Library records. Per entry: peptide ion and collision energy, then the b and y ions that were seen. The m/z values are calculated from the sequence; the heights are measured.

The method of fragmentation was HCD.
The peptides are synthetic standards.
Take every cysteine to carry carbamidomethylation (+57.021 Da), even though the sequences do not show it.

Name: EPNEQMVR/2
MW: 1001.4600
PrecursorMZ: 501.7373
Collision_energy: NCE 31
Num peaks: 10
175.119 73 y1
274.187 57 y2
341.146 1 b3
388.690 3 y6^2+
405.228 91 y3
437.216 26 y7^2+
533.286 100 y4
662.329 41 y5
776.372 60 y6
873.425 2 y7

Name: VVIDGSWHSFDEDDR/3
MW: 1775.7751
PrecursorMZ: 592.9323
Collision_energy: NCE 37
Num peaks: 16
175.119 49 y1
199.144 41 b2
290.146 79 y2
405.173 8 y3
510.704 29 y8^2+
534.215 26 y4
603.744 4 y9^2+
649.242 12 y5
675.771 20 y11^2+
733.284 23 y12^2+
789.826 14 y13^2+
796.311 29 y6
839.361 3 y14^2+
883.343 100 y7
1020.402 54 y8
1206.481 4 y9

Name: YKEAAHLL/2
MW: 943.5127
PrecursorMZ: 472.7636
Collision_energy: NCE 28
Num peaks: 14
132.102 54 y1
245.186 18 y2
292.166 35 b2
350.674 52 b6^2+
382.245 14 y3
391.232 36 y7^2+
407.216 28 b7^2+
421.208 9 b3
453.282 9 y4
524.319 18 y5
563.282 9 b5
653.362 100 y6
700.341 42 b6
781.457 21 y7

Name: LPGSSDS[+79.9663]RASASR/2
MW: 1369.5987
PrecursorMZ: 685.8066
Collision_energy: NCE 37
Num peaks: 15
175.119 100 y1
211.144 23 b2
262.151 15 y2
268.166 10 b3
324.183 15 y6^2+
333.188 20 y3
355.198 7 b4
407.682 28 y7^2+
420.220 36 y4
491.257 68 y5
508.711 7 y9^2+
552.227 13 y10^2+
557.257 17 b6
629.265 59 y12^2+
647.358 12 y6

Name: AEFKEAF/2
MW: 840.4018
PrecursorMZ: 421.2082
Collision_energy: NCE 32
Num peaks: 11
166.086 100 y1
201.087 62 b2
237.123 5 y2
348.155 9 b3
366.166 4 y3
476.250 31 b4
494.261 34 y4
605.293 19 b5
641.329 41 y5
676.330 10 b6
770.372 6 y6

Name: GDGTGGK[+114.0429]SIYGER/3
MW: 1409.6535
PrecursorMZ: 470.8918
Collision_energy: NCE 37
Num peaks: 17
173.056 13 b2
175.119 23 y1
230.077 4 b3
262.627 3 y4^2+
304.162 4 y2
331.125 2 b4
344.156 8 b7^2+
361.183 51 y3
483.754 3 y7^2+
512.265 2 y8^2+
524.246 100 y4
637.330 18 y5
724.362 43 y6
774.338 2 b8
966.500 4 y7
1023.522 2 y8
1080.543 2 y9

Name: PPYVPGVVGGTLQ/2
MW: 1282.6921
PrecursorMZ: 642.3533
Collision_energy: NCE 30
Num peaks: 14
147.076 100 y1
260.160 33 y2
358.176 9 b3
457.245 39 b4
475.251 3 y5
574.320 5 y6
611.319 8 b6
710.387 32 b7
809.456 27 b8
827.462 8 y9
866.477 7 b9
923.499 11 b10
1024.546 27 b11
1137.630 14 b12

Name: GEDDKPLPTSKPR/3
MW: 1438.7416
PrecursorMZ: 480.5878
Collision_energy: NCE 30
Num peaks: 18
175.119 11 y1
187.071 48 b2
272.172 22 y2
302.098 9 b3
343.203 73 y6^2+
400.267 9 y3
448.272 16 y8^2+
487.299 59 y4
512.319 17 y9^2+
545.220 9 b5
569.833 19 y10^2+
588.346 69 y5
627.346 92 y11^2+
642.273 18 b6
685.399 100 y6
755.357 64 b7
798.483 7 y7
895.536 55 y8

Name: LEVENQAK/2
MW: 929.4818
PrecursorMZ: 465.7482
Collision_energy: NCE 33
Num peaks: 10
147.113 8 y1
218.150 10 y2
243.134 56 b2
342.202 2 b3
344.685 1 y6^2+
346.208 10 y3
460.251 33 y4
589.294 43 y5
688.362 100 y6
817.405 36 y7

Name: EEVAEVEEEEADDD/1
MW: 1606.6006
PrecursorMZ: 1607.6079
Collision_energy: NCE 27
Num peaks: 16
259.092 19 b2
358.161 32 b3
429.198 24 b4
558.241 90 b5
657.309 86 b6
693.221 16 y6
786.352 100 b7
822.264 22 y7
915.394 95 b8
951.306 45 y8
1044.437 86 b9
1050.375 36 y9
1173.479 92 b10
1244.516 67 b11
1250.454 17 y11
1359.543 35 b12

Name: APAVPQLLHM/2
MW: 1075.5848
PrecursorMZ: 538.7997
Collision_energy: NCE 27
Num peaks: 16
169.097 13 b2
240.134 25 b3
287.117 7 y2
339.203 34 b4
369.702 7 y6^2+
400.201 2 y3
419.236 2 y7^2+
464.274 3 b9^2+
503.281 23 y9^2+
513.285 2 y4
641.344 1 y5
738.397 100 y6
790.482 2 b8
837.465 8 y7
908.502 15 y8
1005.555 1 y9

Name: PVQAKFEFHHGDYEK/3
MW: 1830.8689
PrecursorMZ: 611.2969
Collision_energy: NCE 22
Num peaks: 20
147.113 36 y1
197.128 42 b2
325.187 22 b3
374.667 23 y6^2+
396.224 9 b4
439.219 22 y3
443.196 9 y7^2+
516.730 33 y8^2+
524.319 7 b5
542.782 29 b9^2+
654.786 14 y10^2+
697.336 34 b12^2+
718.833 14 y11^2+
748.326 29 y6
754.352 40 y12^2+
800.430 13 b7
818.381 100 y13^2+
843.389 37 b14^2+
867.915 16 y14^2+
1084.557 7 b9

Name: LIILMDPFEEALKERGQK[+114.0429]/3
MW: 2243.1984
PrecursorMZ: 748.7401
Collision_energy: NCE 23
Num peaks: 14
227.175 88 b2
261.156 3 y1
340.259 38 b3
453.344 14 b4
584.384 5 b5
699.411 2 b6
731.379 2 y5
773.405 29 y12^2+
830.918 34 y13^2+
859.474 1 y6
896.438 76 y14^2+
952.980 63 y15^2+
1009.522 100 y16^2+
1066.064 2 y17^2+